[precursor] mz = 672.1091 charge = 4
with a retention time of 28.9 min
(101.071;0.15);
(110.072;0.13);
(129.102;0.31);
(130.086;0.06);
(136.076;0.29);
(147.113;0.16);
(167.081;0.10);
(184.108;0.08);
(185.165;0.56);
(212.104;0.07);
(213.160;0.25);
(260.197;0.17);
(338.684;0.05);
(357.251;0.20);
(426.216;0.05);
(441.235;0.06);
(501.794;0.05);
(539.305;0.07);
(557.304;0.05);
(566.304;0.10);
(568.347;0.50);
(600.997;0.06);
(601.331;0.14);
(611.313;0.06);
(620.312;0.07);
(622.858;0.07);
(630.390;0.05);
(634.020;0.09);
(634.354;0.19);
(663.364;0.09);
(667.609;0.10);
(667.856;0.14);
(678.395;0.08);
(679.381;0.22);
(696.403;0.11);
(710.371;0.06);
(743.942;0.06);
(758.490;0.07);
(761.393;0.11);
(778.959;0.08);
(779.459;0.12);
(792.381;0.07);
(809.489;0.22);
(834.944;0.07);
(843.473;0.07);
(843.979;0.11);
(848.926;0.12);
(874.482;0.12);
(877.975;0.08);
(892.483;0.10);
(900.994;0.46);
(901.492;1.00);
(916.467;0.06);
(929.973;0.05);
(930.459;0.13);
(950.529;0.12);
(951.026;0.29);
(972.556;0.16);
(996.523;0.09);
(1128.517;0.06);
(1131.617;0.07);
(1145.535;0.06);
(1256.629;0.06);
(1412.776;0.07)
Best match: QMAILHSYSNKPTELYIQPNPIK
Conf.: high, 99%
Could also be: n/a
Modifications: none
Monoisotopic mass: 2684.3996 Da
Precursor error: +2.9 ppm
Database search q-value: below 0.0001
Taxon: Cellulophaga lytica
Order not shown by the fragments: Q1-L5, S7-N10, P12-L15, P19-N20
Fragment ions: 101.071 = a1; 110.072 = H immonium; 129.102 = y1-H2O; 130.086 = y1-NH3; 136.076 = Y immonium; 147.113 = y1; 260.197 = y2; 338.684 = b6-H2O^2+; 357.251 = y3; 426.216 = b4-H2O; 441.235 = internal-PTEL; 539.305 = b5-H2O; 557.304 = b5; 568.347 = y5; 667.609 = p-H2O^4+; 667.856 = p-NH3^4+; 679.381 = y6-NH3; 696.403 = y6; 710.371 = y18^3+; 792.381 = b14-NH3^2+; 809.489 = y7; 848.926 = b15-NH3^2+; 930.459 = b16-NH3^2+; 972.556 = y8; 996.523 = y17^2+; 1128.517 = b10-NH3; 1145.535 = b10; 1412.776 = y12

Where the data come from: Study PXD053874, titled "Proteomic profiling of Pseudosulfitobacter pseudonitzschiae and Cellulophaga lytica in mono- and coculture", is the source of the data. Species listed for the study: Cellulophaga lytica and Pseudosulfitobacter pseudonitzschiae. Conditions of this sample: material: cells from agar colonies; medium: RMAR agar (1.2% agar). Digestion enzyme: trypsin. MS/MS on Orbitrap Exploris 480, fragmentation by HCD.